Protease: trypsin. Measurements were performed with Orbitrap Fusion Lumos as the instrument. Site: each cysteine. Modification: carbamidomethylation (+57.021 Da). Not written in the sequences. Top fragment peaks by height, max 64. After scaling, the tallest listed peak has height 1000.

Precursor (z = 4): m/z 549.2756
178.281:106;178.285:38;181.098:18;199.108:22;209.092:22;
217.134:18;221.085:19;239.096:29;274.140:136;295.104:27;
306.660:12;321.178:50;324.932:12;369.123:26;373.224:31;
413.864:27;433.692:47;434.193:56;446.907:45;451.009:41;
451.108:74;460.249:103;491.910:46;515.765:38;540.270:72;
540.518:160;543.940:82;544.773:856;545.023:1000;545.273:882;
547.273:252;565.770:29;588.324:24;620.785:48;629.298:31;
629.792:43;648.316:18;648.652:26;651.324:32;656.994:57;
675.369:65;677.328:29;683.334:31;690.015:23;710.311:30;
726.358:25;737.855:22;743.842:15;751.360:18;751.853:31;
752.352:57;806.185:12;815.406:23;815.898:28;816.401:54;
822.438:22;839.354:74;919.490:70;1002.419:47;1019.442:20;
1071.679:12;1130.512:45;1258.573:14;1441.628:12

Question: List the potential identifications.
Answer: QPTERDEYKQPFKPESSK
Estimated confidence: near certain
Not ruled out: none in contention

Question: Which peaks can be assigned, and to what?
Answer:
181.098,internal-PT-H2O
199.108,internal-PT
209.092,b2-NH3
274.140,y5++
306.660,b5++
321.178,y3
373.224,internal-PFK
446.907,y11+++
460.249,y8++
515.765,y9-NH3++
544.773,p-H2O++++
545.023,p-NH3++++
545.273,p-NH3++++ isotope
547.273,y5
588.324,y10++
629.298,b10-H2O++
629.792,b10-NH3++
656.994,y16+++
675.369,y6
683.334,b17+++
710.311,b6-NH3
751.360,b12-H2O++
751.853,b12-NH3++
752.352,b12-NH3++ isotope
815.406,b13-H2O++
815.898,b13-NH3++
822.438,y7
839.354,b7-NH3
919.490,y8
1002.419,b8-NH3
1019.442,b8
1130.512,b9-NH3
1258.573,b10-NH3